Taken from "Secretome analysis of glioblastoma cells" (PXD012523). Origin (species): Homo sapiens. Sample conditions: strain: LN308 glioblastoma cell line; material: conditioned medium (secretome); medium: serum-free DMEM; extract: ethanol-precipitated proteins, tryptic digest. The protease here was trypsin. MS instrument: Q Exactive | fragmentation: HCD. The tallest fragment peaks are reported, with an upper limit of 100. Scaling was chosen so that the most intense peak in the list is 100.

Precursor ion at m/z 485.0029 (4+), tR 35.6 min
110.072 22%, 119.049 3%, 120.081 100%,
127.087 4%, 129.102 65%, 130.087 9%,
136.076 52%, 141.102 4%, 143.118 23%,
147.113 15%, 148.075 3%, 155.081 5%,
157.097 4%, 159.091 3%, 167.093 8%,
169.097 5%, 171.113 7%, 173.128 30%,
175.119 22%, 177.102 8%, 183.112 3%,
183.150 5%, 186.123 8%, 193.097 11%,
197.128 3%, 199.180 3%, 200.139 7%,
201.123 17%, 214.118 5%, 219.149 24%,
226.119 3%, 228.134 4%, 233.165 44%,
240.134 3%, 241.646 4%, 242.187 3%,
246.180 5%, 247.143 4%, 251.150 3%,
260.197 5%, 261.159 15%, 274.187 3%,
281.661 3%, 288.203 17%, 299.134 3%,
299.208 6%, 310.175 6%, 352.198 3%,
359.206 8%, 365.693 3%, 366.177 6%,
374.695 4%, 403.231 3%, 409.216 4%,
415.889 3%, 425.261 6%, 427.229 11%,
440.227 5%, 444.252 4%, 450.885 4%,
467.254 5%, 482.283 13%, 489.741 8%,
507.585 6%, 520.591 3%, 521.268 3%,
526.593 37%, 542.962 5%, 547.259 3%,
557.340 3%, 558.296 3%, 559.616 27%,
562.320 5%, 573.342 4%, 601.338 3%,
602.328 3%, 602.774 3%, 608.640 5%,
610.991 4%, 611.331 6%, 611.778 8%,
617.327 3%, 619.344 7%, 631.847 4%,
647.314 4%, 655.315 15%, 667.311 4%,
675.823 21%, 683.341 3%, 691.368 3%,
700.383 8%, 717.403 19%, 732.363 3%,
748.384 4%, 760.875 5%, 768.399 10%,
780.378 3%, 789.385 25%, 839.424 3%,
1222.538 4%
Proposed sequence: IFVGGIKEDTEEHH[+57.0215]LR
How sure: tentative
Alternatives: LFVGGIKEDTEEHH[+57.0215]LR (tentative); IFVGGIKEDTEEH[+57.0215]HLR (doubtful)
Explained peaks (top candidate):
immonium H	110.072
immonium F	120.081
VG-CO internal	129.102
GI-CO internal	143.118
VG internal	157.097
GI internal	171.113
y1	175.119
VGG internal	214.118
FV-CO internal	219.149
GGI internal	228.134
a2	233.165
y3^2	241.646
IK internal	242.187
FV internal	247.143
b2	261.159
y2	288.203
GIK internal	299.208
y4^2	310.175
y5-H2O^2	365.693
y5^2	374.695
y10^3	450.885
y3	482.283
y7^2	489.741
y12^3	507.585
y13^3	526.593
y8^2	547.259
y14^3	559.616
y9-H2O^2	602.774
y15^3	608.640
y9^2	611.778
y4	619.344
y10-NH3^2	667.311
y10^2	675.823
y11^2	732.363
y5	748.384
y12^2	760.875
y13-H2O^2	780.378
y13^2	789.385
y9	1222.538